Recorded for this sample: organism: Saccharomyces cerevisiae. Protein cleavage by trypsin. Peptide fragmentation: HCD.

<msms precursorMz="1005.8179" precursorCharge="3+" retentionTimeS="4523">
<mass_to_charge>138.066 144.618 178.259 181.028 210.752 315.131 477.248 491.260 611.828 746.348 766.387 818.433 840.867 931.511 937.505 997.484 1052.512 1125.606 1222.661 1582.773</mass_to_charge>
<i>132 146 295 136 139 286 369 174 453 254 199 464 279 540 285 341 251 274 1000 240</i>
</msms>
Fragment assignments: [(477.25, "y5"), (818.43, "y8 +LLD"), (931.51, "y9 +L"), (1125.61, "y11 +GH"), (1222.66, "y12 +P"), (611.83, "y12^2"), (840.87, "b15^2")]
ID: LTESTVNHTNHSDDELPGHLLLDSGASR [0.60]
Observed mass: 3014.432 Da